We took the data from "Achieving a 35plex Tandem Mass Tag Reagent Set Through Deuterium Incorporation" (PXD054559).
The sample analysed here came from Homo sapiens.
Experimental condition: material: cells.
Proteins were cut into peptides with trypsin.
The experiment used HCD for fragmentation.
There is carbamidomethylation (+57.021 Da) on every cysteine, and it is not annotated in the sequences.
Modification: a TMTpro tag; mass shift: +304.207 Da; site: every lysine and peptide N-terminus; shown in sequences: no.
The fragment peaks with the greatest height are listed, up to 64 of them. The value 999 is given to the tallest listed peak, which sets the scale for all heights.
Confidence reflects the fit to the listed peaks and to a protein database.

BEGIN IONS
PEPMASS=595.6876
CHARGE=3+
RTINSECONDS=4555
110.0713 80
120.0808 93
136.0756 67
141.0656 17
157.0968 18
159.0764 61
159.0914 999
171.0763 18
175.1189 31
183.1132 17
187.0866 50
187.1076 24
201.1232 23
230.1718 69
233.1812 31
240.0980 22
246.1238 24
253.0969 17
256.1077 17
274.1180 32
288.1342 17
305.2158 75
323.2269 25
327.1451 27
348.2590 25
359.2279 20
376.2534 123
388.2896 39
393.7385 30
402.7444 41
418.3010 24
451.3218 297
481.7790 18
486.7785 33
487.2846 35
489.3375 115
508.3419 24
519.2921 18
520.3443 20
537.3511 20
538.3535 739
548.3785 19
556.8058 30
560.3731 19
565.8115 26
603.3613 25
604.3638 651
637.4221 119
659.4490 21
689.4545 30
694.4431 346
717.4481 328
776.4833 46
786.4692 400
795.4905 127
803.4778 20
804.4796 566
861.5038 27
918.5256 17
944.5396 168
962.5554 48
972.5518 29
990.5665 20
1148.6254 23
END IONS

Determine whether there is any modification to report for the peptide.
The answer is no.

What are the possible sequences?
ALDLSWTGVSK (firm)

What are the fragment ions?
int(TG-H2O) 141.0656, int(GV) 157.0968, int(TG) 159.0764, imm W 159.0914, int(LS-H2O) 183.1132, int(VS) 187.1076, int(LS) 201.1232, int(SW-CO) 246.1238, int(SW-H2O) 256.1077, int(SW) 274.1180, int(WT) 288.1342, whole tag 305.2158, a1 348.2590, b1 376.2534, y1 451.3218, b2 489.3375, y2-H2O 520.3443, y2 538.3535, b3 604.3638, y3 637.4221, a4 689.4545, y4 694.4431, b4 717.4481, a5 776.4833, b5-H2O 786.4692, y5 795.4905, b5 804.4796, b6-H2O 972.5518, b6 990.5665, b8 1148.6254

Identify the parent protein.
F-box/LRR-repeat protein 19 (FBXL19, Q6PCT2), residues 487 to 497.

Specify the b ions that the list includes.
b1, b2, b3, b4, b5, b6 and b8.

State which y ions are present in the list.
y1, y2, y3, y4 and y5.

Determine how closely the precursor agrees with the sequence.
By calculation the m/z is 595.6849, which means an error of +4.5 ppm.